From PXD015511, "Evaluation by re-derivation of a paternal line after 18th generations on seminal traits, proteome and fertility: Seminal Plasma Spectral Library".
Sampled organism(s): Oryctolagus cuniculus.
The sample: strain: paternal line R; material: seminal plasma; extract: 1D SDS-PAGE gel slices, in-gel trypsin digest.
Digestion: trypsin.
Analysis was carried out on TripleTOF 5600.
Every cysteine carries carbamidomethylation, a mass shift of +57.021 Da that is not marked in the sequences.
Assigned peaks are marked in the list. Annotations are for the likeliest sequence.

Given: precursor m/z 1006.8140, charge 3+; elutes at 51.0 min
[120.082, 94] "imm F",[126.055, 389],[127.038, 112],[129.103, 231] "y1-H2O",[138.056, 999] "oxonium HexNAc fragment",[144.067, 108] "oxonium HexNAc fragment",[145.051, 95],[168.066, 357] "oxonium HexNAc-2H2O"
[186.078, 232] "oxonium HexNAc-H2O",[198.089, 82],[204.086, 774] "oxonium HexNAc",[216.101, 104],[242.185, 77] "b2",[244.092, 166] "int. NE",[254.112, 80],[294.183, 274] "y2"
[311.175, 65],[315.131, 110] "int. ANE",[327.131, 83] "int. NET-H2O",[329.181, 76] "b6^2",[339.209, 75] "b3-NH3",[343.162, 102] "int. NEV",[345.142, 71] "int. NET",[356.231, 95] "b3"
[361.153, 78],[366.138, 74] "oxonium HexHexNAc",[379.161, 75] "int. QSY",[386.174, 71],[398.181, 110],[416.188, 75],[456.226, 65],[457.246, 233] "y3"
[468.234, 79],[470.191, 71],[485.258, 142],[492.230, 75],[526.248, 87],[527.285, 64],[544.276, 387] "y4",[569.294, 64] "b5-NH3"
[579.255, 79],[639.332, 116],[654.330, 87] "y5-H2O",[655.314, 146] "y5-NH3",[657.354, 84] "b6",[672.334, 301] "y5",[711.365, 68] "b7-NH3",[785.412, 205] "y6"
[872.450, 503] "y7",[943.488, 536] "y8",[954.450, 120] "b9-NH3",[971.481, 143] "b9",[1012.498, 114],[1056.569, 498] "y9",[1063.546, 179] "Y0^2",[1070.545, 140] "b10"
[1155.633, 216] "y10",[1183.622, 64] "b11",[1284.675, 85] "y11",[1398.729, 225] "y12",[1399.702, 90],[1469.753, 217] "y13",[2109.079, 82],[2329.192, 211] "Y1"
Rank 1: LKN(HexNAc2Hex3)ETAANEVLASIQSYFK 0.90
PTMs: an N-glycan of composition HexNAc2Hex3 on N3 | Elemental formula: C129H208N26O56 | Monoisotopic mass: 3017.4228 Da | Error: -0.9 ppm | Share of listed intensity explained: 79% | Cleavages seen: 14 of 18 | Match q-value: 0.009 | Protein match: Ectonucleoside triphosphate diphosphohydrolase 3 (ENTPD3, G1SZ11) | Order not fixed by the main ion series: L1-K2, E4-A6, F18-K19